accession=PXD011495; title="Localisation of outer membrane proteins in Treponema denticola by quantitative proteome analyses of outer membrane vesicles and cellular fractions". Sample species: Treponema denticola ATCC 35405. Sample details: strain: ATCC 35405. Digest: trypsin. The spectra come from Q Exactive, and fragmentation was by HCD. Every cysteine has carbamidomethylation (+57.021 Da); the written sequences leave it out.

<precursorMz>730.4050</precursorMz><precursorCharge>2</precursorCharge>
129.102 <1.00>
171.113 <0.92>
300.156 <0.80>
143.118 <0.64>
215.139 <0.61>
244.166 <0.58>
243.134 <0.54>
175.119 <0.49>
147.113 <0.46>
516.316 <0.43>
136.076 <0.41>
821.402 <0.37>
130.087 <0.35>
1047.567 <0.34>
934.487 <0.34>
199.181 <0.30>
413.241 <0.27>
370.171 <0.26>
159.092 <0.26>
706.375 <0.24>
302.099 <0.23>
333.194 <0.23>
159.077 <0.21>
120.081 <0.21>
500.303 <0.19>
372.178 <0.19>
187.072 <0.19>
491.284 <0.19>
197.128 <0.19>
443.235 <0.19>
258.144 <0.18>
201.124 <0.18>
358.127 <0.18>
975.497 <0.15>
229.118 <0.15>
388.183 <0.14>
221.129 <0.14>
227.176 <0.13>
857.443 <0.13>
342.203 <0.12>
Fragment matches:
y1 +K 147.113
y4 +TKD 491.284
y6 +SQ 706.375
y7 +D 821.402
y8 +I 934.487
y9 +I 1047.567
b2 +AV 171.113
b3 +E 300.156
b4 +I 413.241
y1-H2O 129.102
y1-NH3 130.087
a2 143.118
internal-VEI 342.203
Candidate sequences:
1) AVEIIIDSQTKDK, 0.99
Calculated mass: 1458.7930 Da
Precursor mass error: +1.7 ppm
Cleavages seen: 8 of 12
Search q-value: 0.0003
Protein: ABC transporter, ATP-binding protein (TDE_0182, Q73RA9)
Position in protein: 136-148
Protein's organism: Treponema denticola